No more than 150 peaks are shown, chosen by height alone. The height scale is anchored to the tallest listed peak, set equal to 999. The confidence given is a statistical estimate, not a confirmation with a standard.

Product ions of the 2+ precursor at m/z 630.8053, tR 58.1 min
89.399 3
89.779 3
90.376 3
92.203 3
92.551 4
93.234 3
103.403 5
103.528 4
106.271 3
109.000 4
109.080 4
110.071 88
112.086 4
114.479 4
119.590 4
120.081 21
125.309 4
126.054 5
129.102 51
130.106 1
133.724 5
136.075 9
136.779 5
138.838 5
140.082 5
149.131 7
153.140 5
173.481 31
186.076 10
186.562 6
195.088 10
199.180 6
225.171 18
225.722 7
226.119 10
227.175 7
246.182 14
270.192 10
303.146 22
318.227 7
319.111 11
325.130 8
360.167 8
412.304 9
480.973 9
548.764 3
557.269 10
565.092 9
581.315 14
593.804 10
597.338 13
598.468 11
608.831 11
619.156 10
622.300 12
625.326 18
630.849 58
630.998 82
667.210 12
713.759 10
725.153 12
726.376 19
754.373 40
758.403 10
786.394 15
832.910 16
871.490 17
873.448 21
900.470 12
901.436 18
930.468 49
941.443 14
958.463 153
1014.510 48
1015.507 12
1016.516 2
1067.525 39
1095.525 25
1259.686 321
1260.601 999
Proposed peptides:
- RLPEEEFGHF	confident
Formula: C58H81N15O17 | Matched intensity: 61% | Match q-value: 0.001 | Source protein: Protein flightless-1 homolog (FLII, Q13045) | Protein positions: 919-928 | Organism: Homo sapiens
Assigned peaks: 110.07 (immonium H); 112.09 (immonium R-NH3); 120.08 (immonium F); 270.19 (b2); 303.15 (y2); 360.17 (y3); 597.34 (a5); 622.30 (precursor-NH3 2+); 625.33 (b5); 726.38 (a6); 754.37 (b6); 873.45 (a7); 901.44 (b7); 930.47 (a8); 941.44 (b8-NH3); 958.46 (b8); 1067.53 (a9); 1095.53 (b9); 1260.60 (precursor)

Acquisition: The sample was taken from Homo sapiens. The sample: run type: fraction series; strain: SK-N-MC expressing HLA-A*02:01; material: cells; health: Ewing sarcoma; treatment: untreated; extract: HLA class I peptides (bb7.2 immunoprecipitation); fraction: 3. The experiment did not involve protease digestion of the sample. Measured on Orbitrap Fusion.